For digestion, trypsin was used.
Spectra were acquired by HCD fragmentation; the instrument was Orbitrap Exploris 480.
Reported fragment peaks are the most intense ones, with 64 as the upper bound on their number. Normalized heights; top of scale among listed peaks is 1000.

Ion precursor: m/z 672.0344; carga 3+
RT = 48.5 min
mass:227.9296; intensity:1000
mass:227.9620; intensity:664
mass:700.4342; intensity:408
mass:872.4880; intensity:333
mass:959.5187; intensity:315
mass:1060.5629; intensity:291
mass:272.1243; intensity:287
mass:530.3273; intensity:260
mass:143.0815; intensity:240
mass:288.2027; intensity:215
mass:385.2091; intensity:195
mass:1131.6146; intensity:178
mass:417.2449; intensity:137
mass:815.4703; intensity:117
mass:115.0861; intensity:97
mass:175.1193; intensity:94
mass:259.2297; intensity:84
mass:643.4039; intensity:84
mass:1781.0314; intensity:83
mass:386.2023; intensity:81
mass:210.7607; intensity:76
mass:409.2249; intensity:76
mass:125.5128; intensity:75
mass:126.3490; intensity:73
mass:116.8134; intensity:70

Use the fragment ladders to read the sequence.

Taking the precursor at m/z 672.0344 with its charge of 3+, we get a neutral mass of 2013.081 Da.

The y series is read from the C-terminus and starts from water plus a proton (19.018):
y1 175.1193: +156.1015 = R
y2 288.2027: +113.0834 = L/I
y3 417.2449: +129.0422 = E
y4 530.3273: +113.0824 = L/I
y6 700.4342: +170.1069 = a gap that may be A + V, or G + L/I (this step gives no order)
y7 815.4703: +115.0361 = D
y8 872.4880: +57.0177 = G
y9 959.5187: +87.0307 = S
y10 1060.5629: +101.0442 = T
y11 1131.6146: +71.0517 = A
Last y -> MH+ (whole peptide): 882.47 = residues left unassigned

We read the b series from the N-terminus, starting from a proton (1.007):
b2 143.0815: +142.0742 = perhaps A + A
b3 272.1243: +129.0428 = E
b4 385.2091: +113.0848 = L/I

Given the precursor mass, the b ion at 385.2091 and the y ion at 1131.6146 break bonds that are 498.27 apart: residues left unassigned

Reading, N- to C-terminus: [142.0742 Da]EL[498.27 Da]ATSGD[170.1069 Da]LELR (unresolved stretches are given as masses). L stands for leucine or isoleucine, which have the same mass.

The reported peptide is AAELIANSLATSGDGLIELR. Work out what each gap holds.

142.0742 Da is AA, whose residues add up to 142.074.
498.27 Da is IANSL, whose residues add up to 498.280.
170.1069 Da is GL, whose residues add up to 170.106.
The peptide's calculated mass is 2013.074 Da.

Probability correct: 99%
Peaks accounted for: 115.09 is a2, 143.08 is b2, 175.12 is y1, 272.12 is b3, 288.20 is y2, 385.21 is b4, 386.20 is internal IANS, 417.24 is y3, 530.33 is y4, 700.43 is y6, 815.47 is y7, 872.49 is y8, 959.52 is y9, 1060.56 is y10, 1131.61 is y11